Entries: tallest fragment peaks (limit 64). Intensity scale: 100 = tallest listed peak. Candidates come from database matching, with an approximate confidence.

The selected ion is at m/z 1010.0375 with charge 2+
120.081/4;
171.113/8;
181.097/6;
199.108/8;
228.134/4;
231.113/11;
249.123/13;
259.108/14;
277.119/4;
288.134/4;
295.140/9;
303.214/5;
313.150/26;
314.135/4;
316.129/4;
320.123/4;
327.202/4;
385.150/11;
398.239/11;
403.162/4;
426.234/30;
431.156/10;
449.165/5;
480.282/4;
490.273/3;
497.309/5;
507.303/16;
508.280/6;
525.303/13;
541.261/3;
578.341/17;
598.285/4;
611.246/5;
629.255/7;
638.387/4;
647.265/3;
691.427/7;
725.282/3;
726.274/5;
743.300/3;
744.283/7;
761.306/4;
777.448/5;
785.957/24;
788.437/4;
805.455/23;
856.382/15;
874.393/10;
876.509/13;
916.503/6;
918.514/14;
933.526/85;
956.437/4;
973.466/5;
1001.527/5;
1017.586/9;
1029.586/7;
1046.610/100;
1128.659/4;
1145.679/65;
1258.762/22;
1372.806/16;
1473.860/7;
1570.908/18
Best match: EFGDPTNLVLGANIAGFRK [99%]
Modifications: none
Share of listed intensity explained: 84%
From protein: Glutamate dehydrogenase (gdhA, A0AAI8MPV1)
Position in protein: 421-439
Measured neutral mass: 2018.060 Da
Order taken from the database: E1-F2, G3-D4, A12-N13, G16-F17, R18-K19
Identified fragments: 120.081 [imm(F)], 171.113 [internal LG], 181.097 [internal PT-H2O], 199.108 [internal PT], 228.134 [internal NL], 249.123 [a2], 259.108 [b2-H2O], 277.119 [b2], 295.140 [internal PTN-H2O], 303.214 [y2], 313.150 [internal PTN], 314.135 [internal DPT], 316.129 [b3-H2O], 320.123 [internal FGD], 327.202 [internal NLV], 426.234 [internal PTNL], 431.156 [b4-H2O], 449.165 [b4], 490.273 [y4-NH3], 507.303 [y4], 525.303 [internal PTNLV], 578.341 [y5], 629.255 [b6-H2O], 638.387 [internal PTNLVL], 647.265 [b6], 691.427 [y6], 743.300 [b7-H2O], 744.283 [b7-NH3], 761.306 [b7], 777.448 [y15-NH3^2], 785.957 [y15^2], 788.437 [y7-NH3], 856.382 [b8-H2O], 874.393 [b8], 876.509 [y8], 916.503 [y9-NH3], 933.526 [y9], 956.437 [b9-NH3], 973.466 [b9], 1001.527 [prec-NH3^2], 1029.586 [y10-NH3], 1046.610 [y10], 1128.659 [y11-NH3], 1145.679 [y11], 1258.762 [y12], 1372.806 [y13], 1473.860 [y14], 1570.908 [y15]

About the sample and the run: Sample origin: Helicobacter cinaedi CCUG 18818 = ATCC BAA-847. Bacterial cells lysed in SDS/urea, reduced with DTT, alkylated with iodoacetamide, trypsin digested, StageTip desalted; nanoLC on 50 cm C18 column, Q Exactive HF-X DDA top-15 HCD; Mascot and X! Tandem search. Conditions of this sample: strain: ATCC BAA-847. Proteins were proteolysed with trypsin.